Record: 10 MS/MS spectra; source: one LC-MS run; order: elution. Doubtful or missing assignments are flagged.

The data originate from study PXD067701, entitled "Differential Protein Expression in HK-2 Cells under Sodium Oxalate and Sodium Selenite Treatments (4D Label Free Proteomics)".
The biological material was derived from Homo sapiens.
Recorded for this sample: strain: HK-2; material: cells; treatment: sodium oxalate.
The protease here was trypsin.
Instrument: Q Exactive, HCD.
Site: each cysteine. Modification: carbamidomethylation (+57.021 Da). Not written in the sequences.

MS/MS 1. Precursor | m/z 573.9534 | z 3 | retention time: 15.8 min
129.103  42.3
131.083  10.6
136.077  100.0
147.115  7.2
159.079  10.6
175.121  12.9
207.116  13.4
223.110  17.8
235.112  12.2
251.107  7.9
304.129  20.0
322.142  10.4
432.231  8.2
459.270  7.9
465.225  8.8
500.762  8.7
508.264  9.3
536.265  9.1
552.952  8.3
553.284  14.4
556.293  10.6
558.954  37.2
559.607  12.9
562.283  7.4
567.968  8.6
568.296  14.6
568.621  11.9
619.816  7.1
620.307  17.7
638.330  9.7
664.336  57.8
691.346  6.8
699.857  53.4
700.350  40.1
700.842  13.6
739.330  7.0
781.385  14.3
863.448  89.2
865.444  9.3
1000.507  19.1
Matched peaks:
175.121	y(1)
638.330	y(6)
863.448	y(8)
432.231	y(8)^2
1000.507	y(9)
500.762	y(9)^2
664.336	y(12)^2
699.857	y(13)^2
781.385	y(14)^2
159.079	b(2)
322.142	b(3)
619.816	y(11)-H2O^2
620.307	y(11)-NH3^2
691.346	y(13)-NH3^2
304.129	b(3)-H2O
131.083	a(2)
207.116	int. YA-CO
223.110	int. SY-CO
235.112	int. YA
251.107	int. SY
465.225	int. AQQH
136.077	imm(Y)
Hits:
1. ASYAAQQHPQAAASYR [very likely]
Chemical formula: C74H110N24O24
Explained intensity: 66%
Backbone bonds with an ion: 7 of 15
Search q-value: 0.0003
Species: Homo sapiens

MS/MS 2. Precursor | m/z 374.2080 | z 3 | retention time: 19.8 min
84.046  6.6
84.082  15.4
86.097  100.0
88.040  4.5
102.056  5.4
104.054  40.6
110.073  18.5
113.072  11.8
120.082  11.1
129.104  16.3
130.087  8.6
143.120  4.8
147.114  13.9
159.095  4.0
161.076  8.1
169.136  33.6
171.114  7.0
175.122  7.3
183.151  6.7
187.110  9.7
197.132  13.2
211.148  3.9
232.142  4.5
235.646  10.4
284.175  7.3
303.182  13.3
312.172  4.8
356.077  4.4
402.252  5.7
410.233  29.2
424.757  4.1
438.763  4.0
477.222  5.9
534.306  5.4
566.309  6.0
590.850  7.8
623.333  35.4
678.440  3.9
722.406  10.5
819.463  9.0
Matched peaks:
147.114	y(1)
284.175	y(2)
566.309	y(5)
623.333	y(6)
312.172	y(6)^2
722.406	y(7)
819.463	y(8)
410.233	y(8)^2
171.114	b(2)
129.104	y(1)-H2O
130.087	y(1)-NH3
143.120	a(2)
169.136	int. PV-CO
197.132	int. PV
84.082	imm(K-NH3)
86.097	imm(L/I)
104.054	imm(M)
110.073	imm(H)
Hits:
1. LGMPVGPNAHK [near certain]
Chemical formula: C49H81N15O13S
Explained intensity: 72%
Backbone bonds with an ion: 7 of 10
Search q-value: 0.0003
Species: Homo sapiens

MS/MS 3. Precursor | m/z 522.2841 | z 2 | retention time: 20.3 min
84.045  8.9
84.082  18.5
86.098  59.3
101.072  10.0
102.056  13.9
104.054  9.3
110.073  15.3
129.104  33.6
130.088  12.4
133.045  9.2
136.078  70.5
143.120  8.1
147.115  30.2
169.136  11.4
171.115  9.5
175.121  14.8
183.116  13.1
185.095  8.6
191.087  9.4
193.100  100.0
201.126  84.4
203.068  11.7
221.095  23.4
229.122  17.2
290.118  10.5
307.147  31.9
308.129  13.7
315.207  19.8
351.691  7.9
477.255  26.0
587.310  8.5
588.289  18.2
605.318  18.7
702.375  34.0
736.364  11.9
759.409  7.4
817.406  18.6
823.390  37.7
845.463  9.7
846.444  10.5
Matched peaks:
175.121	y(1)
845.463	y(8)
171.115	a(2)
86.098	imm(L/I)
Hits:
1. TPSNADIGLR [long shot]

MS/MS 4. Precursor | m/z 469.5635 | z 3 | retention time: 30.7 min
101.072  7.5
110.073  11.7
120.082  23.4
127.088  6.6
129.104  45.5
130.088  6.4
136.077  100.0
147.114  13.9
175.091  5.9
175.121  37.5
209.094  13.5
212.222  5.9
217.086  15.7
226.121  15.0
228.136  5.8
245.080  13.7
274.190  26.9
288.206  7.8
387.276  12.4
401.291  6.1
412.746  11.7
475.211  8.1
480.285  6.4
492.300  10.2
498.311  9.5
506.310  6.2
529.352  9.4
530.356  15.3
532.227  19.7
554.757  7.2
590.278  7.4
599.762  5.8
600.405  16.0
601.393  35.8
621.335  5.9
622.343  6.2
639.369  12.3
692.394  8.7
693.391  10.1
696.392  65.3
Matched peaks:
147.114	y(1)
554.757	y(9)^2
590.278	y(10)^2
228.136	b(3)
129.104	y(1)-H2O
130.088	y(1)-NH3
110.073	imm(H)
120.082	imm(F)
Hits:
1. GGLAMACHDSFLK [toss-up]

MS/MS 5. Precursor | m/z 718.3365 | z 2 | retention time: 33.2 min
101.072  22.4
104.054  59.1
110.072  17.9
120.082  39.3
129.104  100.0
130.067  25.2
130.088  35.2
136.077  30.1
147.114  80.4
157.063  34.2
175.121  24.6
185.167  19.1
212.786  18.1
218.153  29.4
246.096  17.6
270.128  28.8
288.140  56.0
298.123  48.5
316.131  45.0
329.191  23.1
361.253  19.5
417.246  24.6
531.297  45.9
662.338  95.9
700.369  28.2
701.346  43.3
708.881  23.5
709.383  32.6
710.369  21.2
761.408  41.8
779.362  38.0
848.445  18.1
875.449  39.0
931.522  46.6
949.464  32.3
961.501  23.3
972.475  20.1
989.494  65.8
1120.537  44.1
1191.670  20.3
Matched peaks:
147.114	y(1)
218.153	y(2)
417.246	y(4)
531.297	y(5)
662.338	y(6)
761.408	y(7)
875.449	y(8)
989.494	y(9)
1120.537	y(10)
316.131	b(2)
129.104	y(1)-H2O
130.088	y(1)-NH3
329.191	y(3)-NH3
972.475	y(9)-NH3
298.123	b(2)-H2O
288.140	a(2)
246.096	int. MN
101.072	imm(Q)
104.054	imm(M)
Hits:
1. EWMNNVMNAQAK [near certain]
Chemical formula: C60H94N18O19S2
Explained intensity: 60%
Backbone bonds with an ion: 9 of 11
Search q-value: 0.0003
Species: Homo sapiens

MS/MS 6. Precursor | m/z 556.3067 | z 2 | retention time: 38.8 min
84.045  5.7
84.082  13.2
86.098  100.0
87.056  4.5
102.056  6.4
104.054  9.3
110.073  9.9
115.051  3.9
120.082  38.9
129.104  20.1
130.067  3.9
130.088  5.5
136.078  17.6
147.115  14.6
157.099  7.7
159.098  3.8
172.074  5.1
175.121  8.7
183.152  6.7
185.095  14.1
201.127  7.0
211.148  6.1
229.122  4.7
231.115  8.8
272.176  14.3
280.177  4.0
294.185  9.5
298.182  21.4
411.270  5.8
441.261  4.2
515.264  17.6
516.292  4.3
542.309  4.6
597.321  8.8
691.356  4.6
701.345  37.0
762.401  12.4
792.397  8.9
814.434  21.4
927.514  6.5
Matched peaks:
175.121	y(1)
272.176	y(2)
515.264	y(5)
701.345	y(6)
814.434	y(7)
927.514	y(8)
185.095	b(2)
298.182	b(3)
411.270	b(4)
157.099	a(2)
87.056	int. GG-CO
115.051	int. GG
183.152	int. PI-CO
211.148	int. PI
84.045	imm(E-H2O)
86.098	imm(L/I)
102.056	imm(E)
Hits:
1. SPIIWGGEPR [near certain]
Chemical formula: C51H78N14O14
Explained intensity: 56%
Backbone bonds with an ion: 6 of 9
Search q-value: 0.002

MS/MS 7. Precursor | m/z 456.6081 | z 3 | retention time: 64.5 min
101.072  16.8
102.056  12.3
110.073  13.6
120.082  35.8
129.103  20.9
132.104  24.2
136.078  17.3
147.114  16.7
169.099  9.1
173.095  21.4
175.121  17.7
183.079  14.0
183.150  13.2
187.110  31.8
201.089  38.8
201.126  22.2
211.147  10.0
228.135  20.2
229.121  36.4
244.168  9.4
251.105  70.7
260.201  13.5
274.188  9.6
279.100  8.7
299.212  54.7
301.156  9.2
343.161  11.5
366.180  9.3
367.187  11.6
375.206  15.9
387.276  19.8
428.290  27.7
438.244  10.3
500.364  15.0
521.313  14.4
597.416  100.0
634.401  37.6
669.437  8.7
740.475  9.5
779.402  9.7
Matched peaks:
147.114	y(1)
260.201	y(2)
428.290	y(4)
669.437	y(6)
740.475	y(7)
129.103	y(1)-H2O
187.110	a(2)
101.072	imm(Q)
Hits:
1. DVTAQIALQPALK [likely]

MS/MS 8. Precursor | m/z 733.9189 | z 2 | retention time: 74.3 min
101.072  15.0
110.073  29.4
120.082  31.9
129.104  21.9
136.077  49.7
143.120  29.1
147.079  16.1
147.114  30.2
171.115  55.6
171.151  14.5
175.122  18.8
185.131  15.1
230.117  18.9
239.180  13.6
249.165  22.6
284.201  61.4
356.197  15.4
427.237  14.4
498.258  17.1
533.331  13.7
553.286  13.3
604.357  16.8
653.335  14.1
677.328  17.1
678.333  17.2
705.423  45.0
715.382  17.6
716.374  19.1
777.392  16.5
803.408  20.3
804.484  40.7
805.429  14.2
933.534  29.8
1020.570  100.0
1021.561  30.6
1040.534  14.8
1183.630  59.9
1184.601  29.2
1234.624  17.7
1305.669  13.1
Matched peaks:
147.114	y(1)
533.331	y(5)
705.423	y(7)
804.484	y(8)
933.534	y(9)
1020.570	y(10)
1183.630	y(11)
171.115	b(2)
284.201	b(3)
129.104	y(1)-H2O
143.120	a(2)
136.077	imm(Y)
Hits:
1. GLLYSEVTASSLVK [near certain]
Chemical formula: C66H111N15O22
Explained intensity: 51%
Backbone bonds with an ion: 8 of 13
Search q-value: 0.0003
Species: Homo sapiens

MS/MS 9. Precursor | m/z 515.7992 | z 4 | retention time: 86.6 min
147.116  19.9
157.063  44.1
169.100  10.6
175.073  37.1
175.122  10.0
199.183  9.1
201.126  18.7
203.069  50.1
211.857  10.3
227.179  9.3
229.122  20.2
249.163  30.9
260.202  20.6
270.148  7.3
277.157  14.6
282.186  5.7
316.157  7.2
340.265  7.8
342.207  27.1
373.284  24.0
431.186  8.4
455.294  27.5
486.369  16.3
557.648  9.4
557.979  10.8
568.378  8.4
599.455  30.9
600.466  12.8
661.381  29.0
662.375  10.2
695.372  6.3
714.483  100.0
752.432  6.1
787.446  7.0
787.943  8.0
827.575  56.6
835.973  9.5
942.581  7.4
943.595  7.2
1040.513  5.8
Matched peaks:
175.122	y(1)
661.381	y(5)
1040.513	y(8)
695.372	y(11)^2
787.446	y(13)^2
835.973	y(14)^2
557.648	y(14)^3
277.157	b(2)
249.163	a(2)
557.979	y(14)^3 isotope
787.943	y(13)^2 isotope
Hits:
1. YLLPAIVHINHQPFLER [likely]

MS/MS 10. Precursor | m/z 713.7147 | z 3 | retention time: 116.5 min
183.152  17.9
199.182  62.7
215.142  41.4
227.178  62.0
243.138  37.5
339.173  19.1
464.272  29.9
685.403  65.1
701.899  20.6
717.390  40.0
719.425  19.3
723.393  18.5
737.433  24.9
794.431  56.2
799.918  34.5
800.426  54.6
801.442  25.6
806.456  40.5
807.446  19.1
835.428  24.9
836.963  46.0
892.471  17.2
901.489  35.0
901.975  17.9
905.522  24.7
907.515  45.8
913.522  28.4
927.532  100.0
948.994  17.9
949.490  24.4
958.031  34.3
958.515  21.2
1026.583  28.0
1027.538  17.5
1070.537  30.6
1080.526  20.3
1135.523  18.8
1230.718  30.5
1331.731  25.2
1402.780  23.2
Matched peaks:
719.425	y(7)
806.456	y(8)
905.522	y(9)
799.918	y(16)^2
835.428	y(17)^2
948.994	y(19)^2
243.138	b(2)
1135.523	b(11)
339.173	b(3)-H2O
215.142	a(2)
800.426	y(16)^2 isotope
949.490	y(19)^2 isotope
Hits:
1. EINLAPDSSSVVVSGLMVATK + a sodium ion in place of a proton (+21.982 Da) (site open) [toss-up]